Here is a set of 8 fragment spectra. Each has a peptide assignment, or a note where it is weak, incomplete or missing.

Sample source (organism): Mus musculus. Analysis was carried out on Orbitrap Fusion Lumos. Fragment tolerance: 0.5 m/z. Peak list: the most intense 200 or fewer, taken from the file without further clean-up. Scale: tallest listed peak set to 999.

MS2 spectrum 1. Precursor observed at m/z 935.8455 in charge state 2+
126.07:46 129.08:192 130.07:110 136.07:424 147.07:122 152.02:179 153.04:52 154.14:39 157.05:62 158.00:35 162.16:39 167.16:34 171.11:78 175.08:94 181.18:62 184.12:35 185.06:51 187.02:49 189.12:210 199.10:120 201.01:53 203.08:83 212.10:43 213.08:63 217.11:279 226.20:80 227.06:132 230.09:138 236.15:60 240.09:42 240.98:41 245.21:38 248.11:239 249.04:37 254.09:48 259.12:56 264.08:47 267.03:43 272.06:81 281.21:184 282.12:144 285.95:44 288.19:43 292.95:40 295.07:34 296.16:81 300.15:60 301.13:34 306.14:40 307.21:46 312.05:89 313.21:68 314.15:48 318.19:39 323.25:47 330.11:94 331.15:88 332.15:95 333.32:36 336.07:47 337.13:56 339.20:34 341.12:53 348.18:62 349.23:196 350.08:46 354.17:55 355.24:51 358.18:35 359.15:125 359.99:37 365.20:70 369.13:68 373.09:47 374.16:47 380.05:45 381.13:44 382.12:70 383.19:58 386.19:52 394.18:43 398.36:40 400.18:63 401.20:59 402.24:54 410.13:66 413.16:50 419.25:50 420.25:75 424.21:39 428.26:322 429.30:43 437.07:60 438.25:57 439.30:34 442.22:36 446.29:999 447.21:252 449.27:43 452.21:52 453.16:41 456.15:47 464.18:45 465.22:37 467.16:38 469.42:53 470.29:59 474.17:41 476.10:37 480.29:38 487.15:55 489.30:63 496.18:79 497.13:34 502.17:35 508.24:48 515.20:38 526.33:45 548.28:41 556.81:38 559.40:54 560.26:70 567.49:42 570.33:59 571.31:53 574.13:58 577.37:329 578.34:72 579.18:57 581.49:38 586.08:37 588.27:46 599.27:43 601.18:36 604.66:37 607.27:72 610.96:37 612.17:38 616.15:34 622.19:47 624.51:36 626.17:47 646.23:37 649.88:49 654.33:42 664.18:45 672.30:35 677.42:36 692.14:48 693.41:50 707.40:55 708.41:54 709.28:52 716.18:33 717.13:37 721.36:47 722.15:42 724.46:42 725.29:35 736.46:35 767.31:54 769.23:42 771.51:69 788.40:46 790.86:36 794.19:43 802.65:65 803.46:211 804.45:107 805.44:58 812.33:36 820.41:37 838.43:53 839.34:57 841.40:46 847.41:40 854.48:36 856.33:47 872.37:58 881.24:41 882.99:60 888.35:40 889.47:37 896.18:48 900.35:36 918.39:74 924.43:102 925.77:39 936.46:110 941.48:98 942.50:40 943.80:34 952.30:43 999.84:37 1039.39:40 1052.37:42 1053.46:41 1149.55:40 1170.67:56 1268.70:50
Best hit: SENSSTQS[Phospho]S[Phospho]PEMPTTK
Estimated probability: 0.45
Competing matches: SENSST[Phospho]QSS[Phospho]PEMPTTK - 0.20; SENSS[Phospho]TQSS[Phospho]PEMPTTK - 0.15; SENS[Phospho]STQSS[Phospho]PEMPTTK - 0.05
These differ only in where the modification sits.
What each peak is for the leading candidate: 129.08 -> y1-H2O; 147.07 -> y1; 189.12 -> a2; 199.10 -> b2-H2O; 217.11 -> b2; 230.09 -> y2-H2O; 248.11 -> y2; 331.15 -> b3; 332.15 -> y3-NH3; 349.23 -> y3; 350.08 -> y3 iso1; 400.18 -> b4-H2O; 428.26 -> y4-H2O; 446.29 -> y4; 447.21 -> y4 iso1; 487.15 -> b5-H2O; 577.37 -> y5; 588.27 -> b6-H2O; 803.46 -> y7; 804.45 -> y7 iso1; 1039.39 -> y9-H3PO4

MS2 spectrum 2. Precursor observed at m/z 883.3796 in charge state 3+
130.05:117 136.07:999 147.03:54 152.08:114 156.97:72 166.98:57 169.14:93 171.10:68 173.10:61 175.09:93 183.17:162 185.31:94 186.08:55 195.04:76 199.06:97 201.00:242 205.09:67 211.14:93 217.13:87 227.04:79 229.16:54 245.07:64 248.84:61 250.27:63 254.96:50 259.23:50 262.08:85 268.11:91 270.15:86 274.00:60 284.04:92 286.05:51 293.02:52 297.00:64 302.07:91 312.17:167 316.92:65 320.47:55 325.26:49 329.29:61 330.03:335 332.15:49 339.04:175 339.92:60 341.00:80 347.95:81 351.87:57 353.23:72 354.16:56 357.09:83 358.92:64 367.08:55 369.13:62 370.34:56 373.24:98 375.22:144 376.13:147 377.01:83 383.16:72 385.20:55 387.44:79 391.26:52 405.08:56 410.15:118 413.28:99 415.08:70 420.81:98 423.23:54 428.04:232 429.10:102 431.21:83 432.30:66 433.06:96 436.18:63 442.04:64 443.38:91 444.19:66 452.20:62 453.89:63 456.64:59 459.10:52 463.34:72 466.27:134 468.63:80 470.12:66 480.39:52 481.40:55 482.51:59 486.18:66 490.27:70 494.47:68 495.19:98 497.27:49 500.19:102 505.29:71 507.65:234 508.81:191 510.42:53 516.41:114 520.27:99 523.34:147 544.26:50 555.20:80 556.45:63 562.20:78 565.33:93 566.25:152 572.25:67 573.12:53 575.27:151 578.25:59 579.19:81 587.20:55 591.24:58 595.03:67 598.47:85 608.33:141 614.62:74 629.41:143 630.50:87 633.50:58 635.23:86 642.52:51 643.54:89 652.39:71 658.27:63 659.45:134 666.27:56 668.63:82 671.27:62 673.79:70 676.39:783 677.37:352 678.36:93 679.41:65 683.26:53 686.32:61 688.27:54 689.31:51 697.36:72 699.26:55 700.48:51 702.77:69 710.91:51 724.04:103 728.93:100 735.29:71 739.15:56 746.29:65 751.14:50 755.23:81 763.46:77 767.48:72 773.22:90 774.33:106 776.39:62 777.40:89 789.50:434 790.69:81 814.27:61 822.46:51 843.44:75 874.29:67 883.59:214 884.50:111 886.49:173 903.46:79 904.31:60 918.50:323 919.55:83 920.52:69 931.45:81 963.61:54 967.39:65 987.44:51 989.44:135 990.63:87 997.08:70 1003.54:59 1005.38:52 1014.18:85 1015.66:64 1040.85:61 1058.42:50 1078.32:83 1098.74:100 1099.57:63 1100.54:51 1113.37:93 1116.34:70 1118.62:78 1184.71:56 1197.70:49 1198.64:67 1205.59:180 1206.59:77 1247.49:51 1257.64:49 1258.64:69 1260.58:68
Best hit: LSYAS[Phospho]AES[Phospho]LETMSEAELPLGFSR
Estimated probability: 0.45
Competing matches: LSYAS[Phospho]AESLET[Phospho]MSEAELPLGFSR - 0.20; LSYASAES[Phospho]LET[Phospho]MSEAELPLGFSR - 0.10; LS[Phospho]YASAES[Phospho]LETMSEAELPLGFSR - 0.10; something unlisted - 0.15
These differ only in where the modification sits.
What each peak is for the leading candidate: 136.07 -> imm(Y); 173.10 -> a2; 175.09 -> y1; 262.08 -> y2; 466.27 -> y4; 575.27 -> b6-H3PO4; 579.19 -> y5; 676.39 -> y6; 677.37 -> y6 iso1; 774.33 -> a7; 789.50 -> y7; 790.69 -> y7 iso1; 918.50 -> y8; 919.55 -> y8 iso1; 989.44 -> y9; 990.63 -> y9 iso1; 1113.37 -> b10-H3PO4; 1118.62 -> y10; 1205.59 -> y11; 1206.59 -> y11 iso1

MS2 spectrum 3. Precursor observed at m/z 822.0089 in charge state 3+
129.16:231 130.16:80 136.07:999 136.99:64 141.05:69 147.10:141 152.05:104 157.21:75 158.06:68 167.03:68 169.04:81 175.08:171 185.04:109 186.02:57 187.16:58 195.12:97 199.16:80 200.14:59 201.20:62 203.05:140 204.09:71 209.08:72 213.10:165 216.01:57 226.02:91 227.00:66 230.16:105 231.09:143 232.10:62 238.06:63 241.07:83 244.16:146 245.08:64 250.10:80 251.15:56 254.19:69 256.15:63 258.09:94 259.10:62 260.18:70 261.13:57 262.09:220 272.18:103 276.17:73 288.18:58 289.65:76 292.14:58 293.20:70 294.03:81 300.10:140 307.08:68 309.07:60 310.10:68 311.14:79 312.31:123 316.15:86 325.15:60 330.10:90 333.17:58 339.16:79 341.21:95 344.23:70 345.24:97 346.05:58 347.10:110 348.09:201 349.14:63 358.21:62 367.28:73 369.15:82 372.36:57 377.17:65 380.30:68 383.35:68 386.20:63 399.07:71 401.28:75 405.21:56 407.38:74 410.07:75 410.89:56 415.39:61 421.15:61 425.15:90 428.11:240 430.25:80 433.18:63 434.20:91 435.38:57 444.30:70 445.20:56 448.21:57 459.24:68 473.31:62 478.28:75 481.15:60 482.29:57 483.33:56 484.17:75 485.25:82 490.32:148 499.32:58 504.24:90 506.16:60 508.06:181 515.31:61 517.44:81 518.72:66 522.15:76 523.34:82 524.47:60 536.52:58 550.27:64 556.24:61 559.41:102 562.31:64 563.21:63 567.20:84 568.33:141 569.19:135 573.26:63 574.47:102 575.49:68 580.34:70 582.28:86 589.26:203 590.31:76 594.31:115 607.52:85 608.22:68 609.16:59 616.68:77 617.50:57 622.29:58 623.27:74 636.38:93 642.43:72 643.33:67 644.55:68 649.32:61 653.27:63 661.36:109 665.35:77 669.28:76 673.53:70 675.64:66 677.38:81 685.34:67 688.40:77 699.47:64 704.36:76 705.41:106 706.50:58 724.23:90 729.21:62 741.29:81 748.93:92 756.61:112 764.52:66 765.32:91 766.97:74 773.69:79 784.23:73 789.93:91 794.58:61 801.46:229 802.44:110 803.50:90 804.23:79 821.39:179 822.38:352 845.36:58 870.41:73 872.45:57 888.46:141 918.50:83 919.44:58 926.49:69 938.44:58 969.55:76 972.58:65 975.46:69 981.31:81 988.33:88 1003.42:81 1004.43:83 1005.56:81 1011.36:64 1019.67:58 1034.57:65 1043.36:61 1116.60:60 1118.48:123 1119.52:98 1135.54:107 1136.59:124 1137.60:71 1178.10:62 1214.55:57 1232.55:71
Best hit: not identified

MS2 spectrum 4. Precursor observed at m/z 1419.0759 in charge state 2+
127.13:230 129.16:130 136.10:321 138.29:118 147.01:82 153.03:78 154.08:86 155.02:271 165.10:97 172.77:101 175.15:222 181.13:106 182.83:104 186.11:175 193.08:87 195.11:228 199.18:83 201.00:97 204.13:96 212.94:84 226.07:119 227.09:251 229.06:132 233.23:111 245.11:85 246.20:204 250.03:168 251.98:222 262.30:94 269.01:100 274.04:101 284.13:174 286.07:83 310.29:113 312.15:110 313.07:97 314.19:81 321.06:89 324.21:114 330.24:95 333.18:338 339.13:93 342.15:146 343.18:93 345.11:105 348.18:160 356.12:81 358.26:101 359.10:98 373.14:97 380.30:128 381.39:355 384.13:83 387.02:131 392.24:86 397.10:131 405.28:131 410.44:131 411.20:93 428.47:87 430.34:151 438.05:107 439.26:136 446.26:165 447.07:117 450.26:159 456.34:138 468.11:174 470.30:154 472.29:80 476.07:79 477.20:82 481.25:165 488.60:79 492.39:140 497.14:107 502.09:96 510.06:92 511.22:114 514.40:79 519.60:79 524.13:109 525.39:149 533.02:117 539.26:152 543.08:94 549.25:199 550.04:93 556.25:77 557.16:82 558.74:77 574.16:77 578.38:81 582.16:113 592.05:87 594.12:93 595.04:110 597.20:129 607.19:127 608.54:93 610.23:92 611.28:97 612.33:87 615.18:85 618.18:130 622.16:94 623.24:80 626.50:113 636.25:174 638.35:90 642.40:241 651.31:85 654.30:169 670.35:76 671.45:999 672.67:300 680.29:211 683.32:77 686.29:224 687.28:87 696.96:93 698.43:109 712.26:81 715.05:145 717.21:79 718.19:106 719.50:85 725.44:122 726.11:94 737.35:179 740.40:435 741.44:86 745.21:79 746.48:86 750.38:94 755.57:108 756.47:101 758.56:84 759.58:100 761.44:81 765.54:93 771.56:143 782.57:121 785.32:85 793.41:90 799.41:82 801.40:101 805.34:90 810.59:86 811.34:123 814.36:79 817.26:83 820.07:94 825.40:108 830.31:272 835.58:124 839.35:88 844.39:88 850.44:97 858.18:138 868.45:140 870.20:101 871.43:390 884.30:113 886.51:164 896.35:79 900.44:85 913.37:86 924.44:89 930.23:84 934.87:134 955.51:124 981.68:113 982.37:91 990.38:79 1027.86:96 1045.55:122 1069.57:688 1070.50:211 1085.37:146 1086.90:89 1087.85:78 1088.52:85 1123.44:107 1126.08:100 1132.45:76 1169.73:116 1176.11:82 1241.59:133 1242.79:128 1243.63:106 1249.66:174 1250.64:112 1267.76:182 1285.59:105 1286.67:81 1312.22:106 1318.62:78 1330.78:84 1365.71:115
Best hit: GPPEGSETMPYIDES[Phospho]PTMS[Phospho]PQLSAR
Estimated probability: 0.85
Competing matches: GPPEGSETMPY[Phospho]IDESPTMS[Phospho]PQLSAR - 0.05
These differ only in where the modification sits.
What each peak is for the leading candidate: 127.13 -> a2; 136.10 -> imm(Y); 155.02 -> b2; 175.15 -> y1; 246.20 -> y2; 333.18 -> y3; 381.39 -> b4; 446.26 -> y4; 556.25 -> y5-H2O; 636.25 -> b7-H2O; 654.30 -> b7; 671.45 -> y6; 683.32 -> y12-H3PO4++; 737.35 -> b8-H2O; 740.40 -> y7-H3PO4; 741.44 -> y7-H3PO4 iso1; 871.43 -> y8-H3PO4; 1069.57 -> y10-H3PO4; 1070.50 -> y9; 1241.59 -> b12-H2O; 1365.71 -> y12-H3PO4

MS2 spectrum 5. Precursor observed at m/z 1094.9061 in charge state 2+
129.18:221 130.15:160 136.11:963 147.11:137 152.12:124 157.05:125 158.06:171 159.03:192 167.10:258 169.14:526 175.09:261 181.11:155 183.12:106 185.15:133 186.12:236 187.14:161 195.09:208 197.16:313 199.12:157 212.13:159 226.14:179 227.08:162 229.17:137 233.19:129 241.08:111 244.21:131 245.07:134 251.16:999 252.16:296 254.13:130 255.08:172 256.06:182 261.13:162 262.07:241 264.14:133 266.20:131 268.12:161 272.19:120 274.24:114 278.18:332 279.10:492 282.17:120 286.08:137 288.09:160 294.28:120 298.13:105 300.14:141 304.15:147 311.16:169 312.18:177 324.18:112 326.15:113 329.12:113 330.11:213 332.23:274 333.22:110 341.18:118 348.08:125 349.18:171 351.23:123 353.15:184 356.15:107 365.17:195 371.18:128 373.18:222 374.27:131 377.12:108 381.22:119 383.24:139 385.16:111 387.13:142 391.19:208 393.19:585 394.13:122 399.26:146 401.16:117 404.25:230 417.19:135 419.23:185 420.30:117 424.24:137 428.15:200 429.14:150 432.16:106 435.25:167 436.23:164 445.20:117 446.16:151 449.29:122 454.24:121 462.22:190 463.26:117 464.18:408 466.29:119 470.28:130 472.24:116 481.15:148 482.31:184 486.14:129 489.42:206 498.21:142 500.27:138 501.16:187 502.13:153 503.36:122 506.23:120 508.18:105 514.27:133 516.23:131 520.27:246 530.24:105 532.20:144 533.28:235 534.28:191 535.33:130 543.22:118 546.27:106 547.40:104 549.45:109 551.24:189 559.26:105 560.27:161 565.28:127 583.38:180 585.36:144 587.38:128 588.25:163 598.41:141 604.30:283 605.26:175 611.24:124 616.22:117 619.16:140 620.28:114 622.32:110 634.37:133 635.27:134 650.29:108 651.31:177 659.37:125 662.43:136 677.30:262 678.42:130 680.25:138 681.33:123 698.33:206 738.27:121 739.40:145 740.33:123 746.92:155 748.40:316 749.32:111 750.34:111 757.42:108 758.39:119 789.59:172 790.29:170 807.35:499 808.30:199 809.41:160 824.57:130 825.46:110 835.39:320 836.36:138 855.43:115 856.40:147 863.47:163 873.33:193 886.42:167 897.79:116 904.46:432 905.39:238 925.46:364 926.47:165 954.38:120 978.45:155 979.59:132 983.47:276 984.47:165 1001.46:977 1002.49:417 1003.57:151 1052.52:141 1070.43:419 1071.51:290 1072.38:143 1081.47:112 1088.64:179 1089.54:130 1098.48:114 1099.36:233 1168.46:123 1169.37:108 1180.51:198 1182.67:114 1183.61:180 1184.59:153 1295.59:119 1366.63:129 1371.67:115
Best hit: DYNASASTIS[Phospho]PPSS[Phospho]MEEDK
Estimated probability: 0.40
Competing matches: DYNASAST[Phospho]ISPPSS[Phospho]MEEDK - 0.20; DYNASASTIS[Phospho]PPS[Phospho]SMEEDK - 0.15; DYNASAS[Phospho]TISPPSS[Phospho]MEEDK - 0.10; something unlisted - 0.15
These differ only in where the modification sits.
What each peak is for the leading candidate: 129.18 -> y1-H2O; 136.11 -> imm(Y); 147.11 -> y1; 244.21 -> y2-H2O; 251.16 -> a2; 261.13 -> b2-H2O; 279.10 -> b2; 365.17 -> a3; 391.19 -> y3; 393.19 -> b3; 394.13 -> b3 iso1; 446.16 -> b4-H2O; 464.18 -> b4; 520.27 -> y4; 533.28 -> b5-H2O; 551.24 -> b5; 604.30 -> b6-H2O; 622.32 -> b6; 651.31 -> y5; 807.35 -> y7-H3PO4; 808.30 -> y7-H3PO4 iso1; 904.46 -> y8-H3PO4; 1001.46 -> y9-H3PO4; 1002.49 -> y9-H3PO4 iso1; 1099.36 -> y9; 1168.46 -> y10-H3PO4; 1169.37 -> y10-H3PO4 iso1; 1371.67 -> b13

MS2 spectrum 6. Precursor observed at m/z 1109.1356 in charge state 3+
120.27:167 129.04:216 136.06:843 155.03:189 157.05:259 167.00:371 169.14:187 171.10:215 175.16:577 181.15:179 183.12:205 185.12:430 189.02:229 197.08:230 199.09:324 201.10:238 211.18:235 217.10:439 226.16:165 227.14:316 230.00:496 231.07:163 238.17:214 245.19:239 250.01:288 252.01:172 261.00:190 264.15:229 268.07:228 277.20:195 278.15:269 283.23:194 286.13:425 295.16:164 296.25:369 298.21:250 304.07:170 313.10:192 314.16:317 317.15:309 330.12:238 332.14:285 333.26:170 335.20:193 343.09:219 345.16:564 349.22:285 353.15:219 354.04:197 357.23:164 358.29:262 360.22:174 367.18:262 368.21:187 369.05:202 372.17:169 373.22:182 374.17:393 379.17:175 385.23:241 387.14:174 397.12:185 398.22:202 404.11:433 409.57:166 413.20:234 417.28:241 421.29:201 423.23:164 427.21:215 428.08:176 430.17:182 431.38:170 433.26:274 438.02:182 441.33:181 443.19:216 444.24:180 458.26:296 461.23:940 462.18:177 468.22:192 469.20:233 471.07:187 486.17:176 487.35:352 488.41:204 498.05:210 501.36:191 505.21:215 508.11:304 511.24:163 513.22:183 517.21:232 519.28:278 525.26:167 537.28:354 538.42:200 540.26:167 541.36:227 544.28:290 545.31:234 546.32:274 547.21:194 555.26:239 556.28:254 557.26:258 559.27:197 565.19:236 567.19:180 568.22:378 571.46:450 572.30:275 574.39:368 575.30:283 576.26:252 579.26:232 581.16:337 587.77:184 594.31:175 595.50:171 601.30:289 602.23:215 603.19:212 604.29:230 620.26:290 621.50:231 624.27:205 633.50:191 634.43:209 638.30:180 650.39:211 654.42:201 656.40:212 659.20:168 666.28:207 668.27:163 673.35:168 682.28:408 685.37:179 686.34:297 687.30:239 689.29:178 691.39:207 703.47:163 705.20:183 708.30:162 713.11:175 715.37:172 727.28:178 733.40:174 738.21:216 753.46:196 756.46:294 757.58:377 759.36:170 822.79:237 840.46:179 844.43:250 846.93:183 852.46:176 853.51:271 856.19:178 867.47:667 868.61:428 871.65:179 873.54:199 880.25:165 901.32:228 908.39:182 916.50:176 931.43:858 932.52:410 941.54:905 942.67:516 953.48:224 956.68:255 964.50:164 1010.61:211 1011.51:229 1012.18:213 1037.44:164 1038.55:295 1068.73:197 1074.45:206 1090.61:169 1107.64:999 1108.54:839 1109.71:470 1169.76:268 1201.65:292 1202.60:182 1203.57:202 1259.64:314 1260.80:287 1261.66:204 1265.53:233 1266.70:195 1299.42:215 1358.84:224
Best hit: none found

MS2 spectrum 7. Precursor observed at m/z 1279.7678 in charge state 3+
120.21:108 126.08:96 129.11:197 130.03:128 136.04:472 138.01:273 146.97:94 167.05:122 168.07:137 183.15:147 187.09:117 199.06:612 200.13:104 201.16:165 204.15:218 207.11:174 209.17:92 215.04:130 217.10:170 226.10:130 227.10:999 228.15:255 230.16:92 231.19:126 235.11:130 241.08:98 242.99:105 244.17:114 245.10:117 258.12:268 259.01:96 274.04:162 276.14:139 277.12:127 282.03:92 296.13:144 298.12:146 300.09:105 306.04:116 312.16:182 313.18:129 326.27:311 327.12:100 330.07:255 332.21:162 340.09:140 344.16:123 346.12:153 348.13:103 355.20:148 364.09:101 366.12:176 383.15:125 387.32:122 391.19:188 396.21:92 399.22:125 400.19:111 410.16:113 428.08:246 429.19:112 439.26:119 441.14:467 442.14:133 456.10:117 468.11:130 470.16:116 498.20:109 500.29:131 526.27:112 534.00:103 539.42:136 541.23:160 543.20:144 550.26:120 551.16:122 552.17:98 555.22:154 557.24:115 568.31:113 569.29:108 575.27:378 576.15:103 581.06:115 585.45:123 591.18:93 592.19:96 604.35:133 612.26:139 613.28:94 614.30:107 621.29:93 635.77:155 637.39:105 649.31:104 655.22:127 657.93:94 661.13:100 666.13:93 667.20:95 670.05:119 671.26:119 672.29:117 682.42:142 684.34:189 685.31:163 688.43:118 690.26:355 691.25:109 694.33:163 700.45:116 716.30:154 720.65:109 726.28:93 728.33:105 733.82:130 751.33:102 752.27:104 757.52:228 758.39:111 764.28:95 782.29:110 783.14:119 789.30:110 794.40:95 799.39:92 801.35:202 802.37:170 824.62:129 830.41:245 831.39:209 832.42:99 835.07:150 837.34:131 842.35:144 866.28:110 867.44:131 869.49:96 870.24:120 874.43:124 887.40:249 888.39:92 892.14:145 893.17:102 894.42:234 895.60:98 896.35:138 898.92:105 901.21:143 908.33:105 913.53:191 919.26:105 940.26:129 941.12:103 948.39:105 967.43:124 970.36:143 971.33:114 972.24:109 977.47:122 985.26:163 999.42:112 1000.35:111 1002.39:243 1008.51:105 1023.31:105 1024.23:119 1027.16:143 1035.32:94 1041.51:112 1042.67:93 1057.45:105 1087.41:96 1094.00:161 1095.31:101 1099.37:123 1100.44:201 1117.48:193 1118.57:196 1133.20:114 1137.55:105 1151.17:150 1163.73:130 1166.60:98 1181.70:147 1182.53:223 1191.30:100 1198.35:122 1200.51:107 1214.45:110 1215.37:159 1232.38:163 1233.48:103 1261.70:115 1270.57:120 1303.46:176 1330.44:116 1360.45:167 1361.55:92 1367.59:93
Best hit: unidentified

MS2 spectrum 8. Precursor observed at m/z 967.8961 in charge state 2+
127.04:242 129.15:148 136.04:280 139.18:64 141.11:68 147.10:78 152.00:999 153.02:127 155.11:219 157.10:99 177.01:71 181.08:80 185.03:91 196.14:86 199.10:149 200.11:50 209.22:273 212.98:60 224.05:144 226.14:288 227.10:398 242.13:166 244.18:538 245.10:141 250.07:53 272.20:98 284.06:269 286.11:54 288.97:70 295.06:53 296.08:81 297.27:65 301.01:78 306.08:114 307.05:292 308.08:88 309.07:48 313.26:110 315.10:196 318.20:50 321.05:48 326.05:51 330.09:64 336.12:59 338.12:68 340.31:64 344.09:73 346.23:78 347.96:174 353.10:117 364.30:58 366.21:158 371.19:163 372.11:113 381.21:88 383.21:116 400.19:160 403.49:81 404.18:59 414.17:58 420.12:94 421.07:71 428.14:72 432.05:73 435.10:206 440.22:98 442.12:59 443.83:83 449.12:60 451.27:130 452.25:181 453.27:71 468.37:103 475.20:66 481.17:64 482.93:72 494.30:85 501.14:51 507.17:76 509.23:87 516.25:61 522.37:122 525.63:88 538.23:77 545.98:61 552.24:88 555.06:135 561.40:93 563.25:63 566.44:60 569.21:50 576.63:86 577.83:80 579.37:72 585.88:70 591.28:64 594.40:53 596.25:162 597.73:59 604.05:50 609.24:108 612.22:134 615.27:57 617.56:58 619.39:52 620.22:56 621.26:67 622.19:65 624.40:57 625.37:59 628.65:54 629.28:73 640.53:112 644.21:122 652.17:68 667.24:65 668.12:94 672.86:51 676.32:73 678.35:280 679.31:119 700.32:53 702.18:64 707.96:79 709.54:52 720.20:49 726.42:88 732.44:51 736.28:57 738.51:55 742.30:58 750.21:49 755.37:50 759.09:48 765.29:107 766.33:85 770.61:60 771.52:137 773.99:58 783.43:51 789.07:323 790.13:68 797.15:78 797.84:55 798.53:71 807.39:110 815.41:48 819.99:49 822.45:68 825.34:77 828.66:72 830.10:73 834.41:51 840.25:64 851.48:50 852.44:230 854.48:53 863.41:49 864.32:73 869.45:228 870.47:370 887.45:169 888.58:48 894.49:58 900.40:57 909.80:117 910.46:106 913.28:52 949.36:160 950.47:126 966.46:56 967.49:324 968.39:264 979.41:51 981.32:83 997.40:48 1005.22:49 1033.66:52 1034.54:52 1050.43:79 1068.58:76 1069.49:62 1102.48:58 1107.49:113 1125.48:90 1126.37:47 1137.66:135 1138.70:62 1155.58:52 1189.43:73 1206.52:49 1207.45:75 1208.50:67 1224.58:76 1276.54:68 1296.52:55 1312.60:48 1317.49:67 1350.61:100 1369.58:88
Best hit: unidentified